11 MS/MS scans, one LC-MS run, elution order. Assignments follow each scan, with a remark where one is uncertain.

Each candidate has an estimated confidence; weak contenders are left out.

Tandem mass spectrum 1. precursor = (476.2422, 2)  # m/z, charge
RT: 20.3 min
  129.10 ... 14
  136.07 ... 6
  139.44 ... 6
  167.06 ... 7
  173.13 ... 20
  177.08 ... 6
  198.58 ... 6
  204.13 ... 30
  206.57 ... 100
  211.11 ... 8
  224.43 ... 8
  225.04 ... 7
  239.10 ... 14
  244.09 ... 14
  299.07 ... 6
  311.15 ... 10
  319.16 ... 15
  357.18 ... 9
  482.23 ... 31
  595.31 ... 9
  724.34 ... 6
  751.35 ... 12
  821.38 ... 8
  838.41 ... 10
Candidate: INELYDGK
Confidence: confident
Mass error: -1.1 ppm | Bond coverage: 5 of 7 | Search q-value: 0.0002 | Source protein: Vitamin B12-dependent ribonucleoside-diphosphate reductase (rnr, E7FHX6) | Measured neutral mass: 950.470 Da
Peak annotations: 129.10 [y1-H2O], 136.07 [imm. Y], 204.13 [y2], 211.11 [b2-NH3], 319.16 [y3], 357.18 [b3], 482.23 [y4], 595.31 [y5], 821.38 [y7-NH3], 838.41 [y7]

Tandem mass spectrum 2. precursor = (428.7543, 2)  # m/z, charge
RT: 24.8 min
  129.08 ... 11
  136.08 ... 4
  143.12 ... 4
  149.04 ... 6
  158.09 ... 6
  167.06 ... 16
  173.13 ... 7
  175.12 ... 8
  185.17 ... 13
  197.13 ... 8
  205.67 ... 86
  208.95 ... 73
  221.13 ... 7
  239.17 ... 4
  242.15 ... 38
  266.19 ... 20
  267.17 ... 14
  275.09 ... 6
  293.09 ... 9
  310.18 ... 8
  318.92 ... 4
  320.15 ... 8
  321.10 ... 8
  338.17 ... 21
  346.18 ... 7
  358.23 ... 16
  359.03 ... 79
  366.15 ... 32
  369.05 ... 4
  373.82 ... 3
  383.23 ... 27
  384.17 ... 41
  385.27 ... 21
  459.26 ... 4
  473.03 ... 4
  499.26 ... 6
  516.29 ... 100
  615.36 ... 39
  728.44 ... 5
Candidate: GALVGLGNR
Confidence: confident
Mass error: +1.6 ppm | Bond coverage: 6 of 8 | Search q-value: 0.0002 | Source protein: Transcriptional regulator (PFDSM3638_01660, A0A5C0XML4) | Measured neutral mass: 855.494 Da
Peak annotations: 158.09 [y1-NH3], 175.12 [y1], 242.15 [b3], 346.18 [y3], 459.26 [y4], 499.26 [y5-NH3], 516.29 [y5], 615.36 [y6], 728.44 [y7]

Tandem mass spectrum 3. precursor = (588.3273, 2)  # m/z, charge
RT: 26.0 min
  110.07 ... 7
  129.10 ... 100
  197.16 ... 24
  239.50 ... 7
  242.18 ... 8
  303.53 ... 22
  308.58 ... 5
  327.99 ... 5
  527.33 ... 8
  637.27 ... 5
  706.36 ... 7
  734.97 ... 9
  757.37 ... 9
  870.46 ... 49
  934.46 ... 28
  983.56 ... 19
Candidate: KILDDGLM[Oxidation]VR
Confidence: tentative
Measured neutral mass: 1174.640 Da
Peak annotations: 242.18 [b2], 527.33 [y5-CH4SO], 706.36 [y6], 870.46 [y8-CH4SO], 934.46 [y8], 983.56 [y9-CH4SO]

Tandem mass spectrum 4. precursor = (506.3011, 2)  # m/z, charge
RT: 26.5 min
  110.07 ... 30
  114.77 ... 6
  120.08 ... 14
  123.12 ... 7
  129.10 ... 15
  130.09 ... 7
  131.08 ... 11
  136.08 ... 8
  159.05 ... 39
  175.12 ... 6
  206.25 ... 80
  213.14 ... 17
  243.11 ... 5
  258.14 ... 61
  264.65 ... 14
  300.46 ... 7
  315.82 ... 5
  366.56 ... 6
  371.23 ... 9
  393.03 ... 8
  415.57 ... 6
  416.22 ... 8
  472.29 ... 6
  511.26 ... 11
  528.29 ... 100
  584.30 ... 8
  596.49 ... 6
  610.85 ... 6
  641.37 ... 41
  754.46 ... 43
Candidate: SAVLLPQGAR
Confidence: fairly confident
Mass error: +0.4 ppm | Bond coverage: 4 of 9 | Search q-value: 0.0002 | Source protein: Methyltransferase domain-containing protein (PF1059, Q8U1Z5) | Measured neutral mass: 1010.588 Da
Peak annotations: 131.08 [a2], 175.12 [y1], 258.14 [b3], 264.65 [y5^2+], 371.23 [b4], 511.26 [y5-NH3], 528.29 [y5], 641.37 [y6], 754.46 [y7]

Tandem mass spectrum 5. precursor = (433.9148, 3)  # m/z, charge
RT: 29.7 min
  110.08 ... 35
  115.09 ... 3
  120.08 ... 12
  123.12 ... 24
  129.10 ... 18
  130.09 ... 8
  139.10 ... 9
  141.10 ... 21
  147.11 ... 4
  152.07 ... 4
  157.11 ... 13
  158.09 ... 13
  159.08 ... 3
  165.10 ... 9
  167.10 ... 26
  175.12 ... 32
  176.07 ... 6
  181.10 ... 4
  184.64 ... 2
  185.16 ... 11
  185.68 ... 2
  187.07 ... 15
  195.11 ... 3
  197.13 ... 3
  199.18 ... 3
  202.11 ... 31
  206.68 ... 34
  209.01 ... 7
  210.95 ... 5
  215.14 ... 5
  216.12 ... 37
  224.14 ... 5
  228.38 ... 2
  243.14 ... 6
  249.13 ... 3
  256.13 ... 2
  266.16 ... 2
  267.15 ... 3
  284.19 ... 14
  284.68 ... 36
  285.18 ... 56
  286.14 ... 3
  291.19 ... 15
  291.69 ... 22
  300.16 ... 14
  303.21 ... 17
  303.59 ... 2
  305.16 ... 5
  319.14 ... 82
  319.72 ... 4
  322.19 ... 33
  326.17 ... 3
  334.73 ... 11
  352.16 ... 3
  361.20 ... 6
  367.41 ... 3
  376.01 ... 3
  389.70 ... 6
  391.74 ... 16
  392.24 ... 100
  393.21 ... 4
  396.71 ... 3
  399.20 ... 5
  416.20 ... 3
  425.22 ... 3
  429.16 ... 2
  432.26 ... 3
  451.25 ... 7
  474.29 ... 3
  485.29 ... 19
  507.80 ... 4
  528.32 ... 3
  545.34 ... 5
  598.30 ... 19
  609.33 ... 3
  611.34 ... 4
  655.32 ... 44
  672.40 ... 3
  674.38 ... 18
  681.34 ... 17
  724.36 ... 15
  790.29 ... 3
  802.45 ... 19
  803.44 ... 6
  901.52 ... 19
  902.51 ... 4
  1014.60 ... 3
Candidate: VGEIVQELEKR
Confidence: fairly confident
Mass error: +2.4 ppm | Bond coverage: 8 of 10 | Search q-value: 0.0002 | Source protein: CRISPR system Cmr subunit Cmr3 (cmr3, Q8U1S7) | Measured neutral mass: 1298.723 Da
Peak annotations: 129.10 [a2], 157.11 [y1-H2O], 158.09 [y1-NH3], 175.12 [y1], 286.14 [b3], 303.21 [y2], 393.21 [y6-NH3^2+], 432.26 [y3], 507.80 [y8^2+], 528.32 [y4-NH3], 545.34 [y4], 609.33 [b6-NH3], 674.38 [y5], 802.45 [y6], 901.52 [y7], 1014.60 [y8]

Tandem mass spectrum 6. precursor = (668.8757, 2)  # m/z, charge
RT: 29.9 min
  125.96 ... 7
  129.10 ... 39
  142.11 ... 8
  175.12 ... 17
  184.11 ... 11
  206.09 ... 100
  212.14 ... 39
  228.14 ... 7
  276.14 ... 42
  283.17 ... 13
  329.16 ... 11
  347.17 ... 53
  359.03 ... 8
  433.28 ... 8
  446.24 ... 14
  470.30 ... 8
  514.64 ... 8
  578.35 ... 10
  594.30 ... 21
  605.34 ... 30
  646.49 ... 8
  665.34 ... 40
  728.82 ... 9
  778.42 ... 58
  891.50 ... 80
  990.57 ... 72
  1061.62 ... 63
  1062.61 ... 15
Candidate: M[Oxidation]KAVILAGGFGTR
Confidence: confident
Mass error: +2.7 ppm | Bond coverage: 7 of 12 | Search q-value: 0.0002 | Source protein: NDP-sugar synthase (PFDSM3638_04350, A0A5C0XPC4) | Measured neutral mass: 1335.737 Da
Peak annotations: 175.12 [y1], 212.14 [b2-CH4SO], 276.14 [b2], 329.16 [b3-H2O], 347.17 [b3], 446.24 [b4], 594.30 [y6], 665.34 [y7], 778.42 [y8], 891.50 [y9], 990.57 [y10], 1061.62 [y11]

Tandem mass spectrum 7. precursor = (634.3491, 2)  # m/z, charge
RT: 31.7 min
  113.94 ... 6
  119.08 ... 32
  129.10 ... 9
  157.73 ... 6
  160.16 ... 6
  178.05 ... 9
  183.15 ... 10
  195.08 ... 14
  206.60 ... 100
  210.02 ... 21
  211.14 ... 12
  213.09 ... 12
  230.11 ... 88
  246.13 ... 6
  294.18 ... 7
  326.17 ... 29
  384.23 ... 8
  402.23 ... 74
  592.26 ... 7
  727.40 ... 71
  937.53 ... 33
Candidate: TQTPLPLDPTGK
Confidence: fairly confident
Mass error: +1.3 ppm | Bond coverage: 4 of 11 | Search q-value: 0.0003 | Source protein: Aspartate--tRNA(Asp) ligase (aspS, Q8U2G6) | Measured neutral mass: 1266.684 Da
Peak annotations: 129.10 [y1-H2O], 183.15 [int(PL-CO)], 211.14 [int(PL)], 213.09 [b2-NH3], 230.11 [b2], 326.17 [int(PLD)], 384.23 [y4-H2O], 402.23 [y4], 727.40 [y7], 937.53 [y9]

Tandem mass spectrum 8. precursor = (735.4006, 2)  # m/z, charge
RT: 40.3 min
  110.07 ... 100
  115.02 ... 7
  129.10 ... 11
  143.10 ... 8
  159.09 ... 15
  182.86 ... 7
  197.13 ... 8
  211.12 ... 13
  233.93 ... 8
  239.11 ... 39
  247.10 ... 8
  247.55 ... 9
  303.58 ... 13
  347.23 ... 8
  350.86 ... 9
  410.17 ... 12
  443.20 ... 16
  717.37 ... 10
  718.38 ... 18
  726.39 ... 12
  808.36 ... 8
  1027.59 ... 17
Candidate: HTGFPVIWGQSLK
Confidence: fairly confident
Mass error: +2.7 ppm | Bond coverage: 4 of 12 | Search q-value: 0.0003 | Source protein: CRISPR system Cmr endoribonuclease Cmr4 (cmr4, Q8U1S9) | Measured neutral mass: 1468.787 Da
Peak annotations: 110.07 [imm. H], 129.10 [y1-H2O], 159.09 [imm. W], 211.12 [a2], 239.11 [b2], 347.23 [y3], 443.20 [b4], 718.38 [y6], 726.39 [p-H2O^2+], 1027.59 [y9]

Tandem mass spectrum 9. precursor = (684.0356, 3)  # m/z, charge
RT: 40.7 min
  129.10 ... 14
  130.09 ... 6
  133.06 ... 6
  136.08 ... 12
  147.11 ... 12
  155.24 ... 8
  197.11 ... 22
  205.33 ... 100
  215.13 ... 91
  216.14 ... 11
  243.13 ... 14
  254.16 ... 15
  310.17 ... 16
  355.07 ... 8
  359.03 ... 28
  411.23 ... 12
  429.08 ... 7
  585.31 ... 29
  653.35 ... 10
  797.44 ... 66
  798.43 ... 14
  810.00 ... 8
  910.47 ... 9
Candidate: EIVDPRPYAVGSIIETYK
Confidence: fairly confident
Mass error: +3.3 ppm | Bond coverage: 6 of 17 | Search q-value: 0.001 | Source protein: CobW/HypB/UreG nucleotide-binding domain-containing protein (PF0547, Q8U3C3) | Measured neutral mass: 2049.085 Da
Peak annotations: 129.10 [y1-H2O], 130.09 [y1-NH3], 136.08 [imm. Y], 147.11 [y1], 197.11 [y3-H2O^2+], 243.13 [b2], 310.17 [y2], 411.23 [y3], 585.31 [int(PRPYA)], 653.35 [y5], 797.44 [y14^2+]

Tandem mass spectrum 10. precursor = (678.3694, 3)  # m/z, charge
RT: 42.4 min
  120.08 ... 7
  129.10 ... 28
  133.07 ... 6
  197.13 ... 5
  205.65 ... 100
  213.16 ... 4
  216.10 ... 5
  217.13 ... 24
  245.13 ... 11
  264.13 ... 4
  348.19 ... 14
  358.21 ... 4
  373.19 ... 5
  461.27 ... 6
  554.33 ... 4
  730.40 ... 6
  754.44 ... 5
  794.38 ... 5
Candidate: GAKPVTLSQPFIWM[Oxidation]INSK
Confidence: fairly confident
Mass error: +2.4 ppm | Bond coverage: 5 of 17 | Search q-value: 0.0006 | Source protein: ABC transporter substrate-binding protein (PFDSM3638_00520, A0A5C0XMH1) | Measured neutral mass: 2032.086 Da
Peak annotations: 120.08 [b3-H2O^2+], 129.10 [y1-H2O], 348.19 [y3], 461.27 [y4], 554.33 [b6], 754.44 [b8], 794.38 [y6]

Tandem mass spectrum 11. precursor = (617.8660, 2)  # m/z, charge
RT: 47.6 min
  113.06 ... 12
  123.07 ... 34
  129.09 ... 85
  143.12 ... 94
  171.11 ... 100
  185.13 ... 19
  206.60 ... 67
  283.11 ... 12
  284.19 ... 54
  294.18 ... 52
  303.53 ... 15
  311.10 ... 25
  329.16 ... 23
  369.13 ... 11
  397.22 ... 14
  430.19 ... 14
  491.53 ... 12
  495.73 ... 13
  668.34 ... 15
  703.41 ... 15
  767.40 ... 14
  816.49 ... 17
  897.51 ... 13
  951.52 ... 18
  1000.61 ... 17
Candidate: AVLALVM[Oxidation]GGIKF
Confidence: fairly confident
Mass error: +1.6 ppm | Bond coverage: 5 of 11 | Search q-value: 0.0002 | Source protein: Ornithine carbamoyltransferase, anabolic (argF, Q51742) | Measured neutral mass: 1233.717 Da
Peak annotations: 143.12 [a2], 171.11 [b2], 185.13 [int(LA)], 284.19 [b3], 294.18 [y2], 668.34 [y6], 703.41 [y7-CH4SO], 767.40 [y7], 816.49 [y8-CH4SO], 951.52 [y9]

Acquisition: In terms of species, the sample is from Pyrococcus furiosus. The sample was digested using trypsin. Source instrument: Q Exactive HF.